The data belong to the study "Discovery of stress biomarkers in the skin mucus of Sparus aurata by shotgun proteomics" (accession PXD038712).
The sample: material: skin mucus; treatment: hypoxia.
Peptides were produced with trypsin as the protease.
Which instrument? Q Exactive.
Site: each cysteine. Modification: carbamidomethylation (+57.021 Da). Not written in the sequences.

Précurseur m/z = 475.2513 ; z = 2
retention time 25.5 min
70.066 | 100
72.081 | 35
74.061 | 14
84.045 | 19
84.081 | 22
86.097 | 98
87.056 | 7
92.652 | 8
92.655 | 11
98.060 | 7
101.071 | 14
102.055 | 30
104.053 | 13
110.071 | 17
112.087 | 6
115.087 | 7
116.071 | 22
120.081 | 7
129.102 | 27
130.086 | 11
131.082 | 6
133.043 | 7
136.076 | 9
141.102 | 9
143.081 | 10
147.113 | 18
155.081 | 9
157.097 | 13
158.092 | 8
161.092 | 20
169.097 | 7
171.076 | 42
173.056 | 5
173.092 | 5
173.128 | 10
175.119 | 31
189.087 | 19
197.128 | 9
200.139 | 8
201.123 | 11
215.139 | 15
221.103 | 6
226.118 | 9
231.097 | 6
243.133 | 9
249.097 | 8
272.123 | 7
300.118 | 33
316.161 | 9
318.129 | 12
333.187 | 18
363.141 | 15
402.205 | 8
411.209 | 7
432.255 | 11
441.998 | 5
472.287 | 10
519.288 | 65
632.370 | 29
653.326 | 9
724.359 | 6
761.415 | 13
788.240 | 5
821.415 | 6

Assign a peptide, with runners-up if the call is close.
STEISVTGR, probability 0.99

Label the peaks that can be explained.
72.081: imm V | 74.061: imm T | 84.045: imm E-H2O | 86.097: imm L/I | 102.055: imm E | 112.087: imm R-NH3 | 158.092: y1-NH3+ | 161.092: a2+ | 171.076: b2-H2O+ | 173.128: IS-CO internal | 175.119: y1+ | 189.087: b2+ | 201.123: IS internal | 215.139: EI-CO internal | 231.097: TE internal | 243.133: EI internal | 300.118: b3-H2O+ | 316.161: y3-NH3+ | 318.129: b3+ | 333.187: y3+ | 432.255: y4+ | 519.288: y5+ | 632.370: y6+ | 761.415: y7+

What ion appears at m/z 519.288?
That's y5+ at m/z 519.288, in other words the last 5 residues (SVTGR), charge 1+.

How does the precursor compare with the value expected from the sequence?
The calculated m/z comes out at 475.2511, for an error of +0.4 ppm.

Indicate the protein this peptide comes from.
Complement C3-like (LOC115576905, A0A671YCL8), residues 971 to 979.